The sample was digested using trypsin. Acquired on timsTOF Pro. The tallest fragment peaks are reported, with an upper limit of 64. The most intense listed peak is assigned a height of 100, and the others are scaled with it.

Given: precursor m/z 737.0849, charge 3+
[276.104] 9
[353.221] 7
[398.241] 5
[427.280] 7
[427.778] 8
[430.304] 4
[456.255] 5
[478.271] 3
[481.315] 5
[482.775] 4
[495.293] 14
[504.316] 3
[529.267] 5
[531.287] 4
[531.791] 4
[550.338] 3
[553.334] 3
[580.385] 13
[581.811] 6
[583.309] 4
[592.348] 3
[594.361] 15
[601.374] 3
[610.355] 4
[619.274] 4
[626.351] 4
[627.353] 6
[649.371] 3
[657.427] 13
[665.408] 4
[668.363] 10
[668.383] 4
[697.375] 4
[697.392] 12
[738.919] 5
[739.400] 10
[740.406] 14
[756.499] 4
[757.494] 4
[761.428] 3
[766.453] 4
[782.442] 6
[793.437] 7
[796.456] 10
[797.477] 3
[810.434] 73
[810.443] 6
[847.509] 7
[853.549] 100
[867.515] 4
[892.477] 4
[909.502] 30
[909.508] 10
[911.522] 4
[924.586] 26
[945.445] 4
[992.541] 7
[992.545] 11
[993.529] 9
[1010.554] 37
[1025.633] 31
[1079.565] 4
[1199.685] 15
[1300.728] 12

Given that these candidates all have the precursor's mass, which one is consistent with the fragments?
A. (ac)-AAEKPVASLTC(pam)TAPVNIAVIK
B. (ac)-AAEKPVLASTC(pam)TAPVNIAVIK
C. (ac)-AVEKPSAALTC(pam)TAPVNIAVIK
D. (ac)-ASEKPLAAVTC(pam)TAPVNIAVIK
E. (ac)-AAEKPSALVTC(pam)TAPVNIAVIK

D, i.e. (ac)-ASEKPLAAVTC(pam)TAPVNIAVIK. Matches among the b and y ions: 11 for A, 11 for B, 11 for C, 14 for D and 12 for E.

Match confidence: 99%
Peak assignments:
853.549,y8
810.434,b8
1010.554,b10
1025.633,y10
909.502,b9
924.586,y9
1199.685,y11
594.361,int(PVNIAV)
495.293,int(PVNIA)
657.427,y6
1300.728,y12
668.363,b6
739.400,b7
993.529,b10-17
276.104,int(TC(pam))
427.778,y8^2+ iso1
992.541,b10-18
427.280,y8^2+
353.221,int(PLAA)
782.442,a8
398.241,int(VNIA)
756.499,y7
892.477,b9-17
430.304,y4
867.515,y17-18^2+
553.334,int(PLAAVT)
504.316,y10-18^2+